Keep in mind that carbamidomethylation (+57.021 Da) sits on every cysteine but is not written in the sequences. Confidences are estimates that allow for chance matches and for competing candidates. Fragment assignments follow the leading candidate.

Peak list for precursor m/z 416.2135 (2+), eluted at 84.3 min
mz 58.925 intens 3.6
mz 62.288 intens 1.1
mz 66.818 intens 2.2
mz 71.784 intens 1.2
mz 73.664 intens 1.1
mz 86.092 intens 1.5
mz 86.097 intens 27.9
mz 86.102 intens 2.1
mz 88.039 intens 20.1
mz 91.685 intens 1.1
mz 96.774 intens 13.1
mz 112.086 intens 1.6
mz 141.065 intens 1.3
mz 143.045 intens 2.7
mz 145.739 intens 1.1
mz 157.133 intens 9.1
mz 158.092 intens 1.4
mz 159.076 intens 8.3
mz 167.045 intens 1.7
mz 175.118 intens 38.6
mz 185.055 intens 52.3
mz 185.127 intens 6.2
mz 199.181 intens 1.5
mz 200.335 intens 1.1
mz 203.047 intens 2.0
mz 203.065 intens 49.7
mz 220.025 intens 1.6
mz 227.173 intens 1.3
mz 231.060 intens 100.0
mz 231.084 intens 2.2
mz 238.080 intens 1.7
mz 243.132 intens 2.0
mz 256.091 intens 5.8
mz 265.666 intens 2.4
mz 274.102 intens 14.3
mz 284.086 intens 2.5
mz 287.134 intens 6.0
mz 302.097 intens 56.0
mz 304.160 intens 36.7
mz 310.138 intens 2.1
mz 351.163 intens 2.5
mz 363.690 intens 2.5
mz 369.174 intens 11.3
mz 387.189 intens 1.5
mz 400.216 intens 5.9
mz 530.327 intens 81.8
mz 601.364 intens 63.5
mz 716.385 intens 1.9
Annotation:
mz,ion
175.12,y1 +R
304.16,y2 +E
530.33,y4 +LI
265.67,y4(2+)
601.36,y5 +A
716.39,y6 +D
231.06,b2 +DD
302.10,b3 +A
158.09,y1-NH3
287.13,y2-NH3
400.22,y3-NH3
284.09,b3-H2O
88.04,a1
203.07,a2
274.10,a3
157.13,internal-AL-CO
185.13,internal-AL
199.18,internal-LI-CO
227.17,internal-LI
243.13,internal-IE
86.10,immonium L/I
112.09,immonium R-NH3
ID: DDALIER - strong
Molecular formula: C34H58N10O14
Calculated monoisotopic mass: 830.4134 Da
Mass error: -1.1 ppm
Cleavages seen: 5 of 6

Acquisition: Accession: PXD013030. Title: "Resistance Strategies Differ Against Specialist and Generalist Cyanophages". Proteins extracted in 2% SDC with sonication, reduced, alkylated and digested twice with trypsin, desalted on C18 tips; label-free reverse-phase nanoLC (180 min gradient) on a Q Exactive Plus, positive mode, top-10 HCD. Sample details: organism: Synechococcus; treatment: cyanophage infection. The protease here was trypsin. MS2 fragmentation method: HCD.